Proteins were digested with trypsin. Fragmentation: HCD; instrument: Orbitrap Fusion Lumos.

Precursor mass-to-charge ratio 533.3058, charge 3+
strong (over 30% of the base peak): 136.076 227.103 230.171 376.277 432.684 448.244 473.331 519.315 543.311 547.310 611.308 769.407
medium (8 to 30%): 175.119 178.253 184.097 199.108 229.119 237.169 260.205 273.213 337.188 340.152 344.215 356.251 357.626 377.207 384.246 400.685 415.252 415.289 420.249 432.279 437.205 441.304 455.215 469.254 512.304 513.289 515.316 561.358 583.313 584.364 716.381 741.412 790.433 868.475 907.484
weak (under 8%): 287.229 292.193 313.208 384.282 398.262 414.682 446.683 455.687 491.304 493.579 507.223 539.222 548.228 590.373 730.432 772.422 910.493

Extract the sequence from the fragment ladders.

The 3+ precursor ion, m/z 533.3058, has neutral mass 1596.896 Da.

y series, reading in from the C-terminus, initial value water plus a proton (19.018):
y1 376.277: +357.259 = K(+229.16)
y2 473.331: +97.054 = P
y4 730.432: +257.101 = possibly A + W, or C(+57.02) + P, or E + Q (order not shown)
Final y -> MH+: 867.47 = a gap (residues unknown)

b ladder from the N-terminus, baseline proton = 1.007:
b1 344.215: +343.208 = N with the terminal +229.16
b2 415.252: +71.037 = A
b3 543.311: +128.059 = Q
b5 769.407: +226.096 = possibly E + P (order not shown)
b6 868.475: +99.068 = V

These steps get as far as [TMT6plex]-NAQ[226.096]V[257.101]PK[TMT6plex], leaving the gaps open.

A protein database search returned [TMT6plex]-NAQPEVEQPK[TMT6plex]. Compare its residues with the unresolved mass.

- PE: calculated 226.095, observed 226.096
- EQ: calculated 257.101, observed 257.101
Its calculated mass is 1596.888 Da, and the precursor gives 1596.896.

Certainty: 99%
Annotated peaks: tag ion 230.171 | y2++ 237.169 | b1 344.215 | y1 376.277 | b2 415.252 | internal-PEVE 455.215 | y2 473.331 | a3 515.316 | b3 543.311 | y3-NH3 584.364 | y4 730.432 | a5 741.412 | b5 769.407 | b6 868.475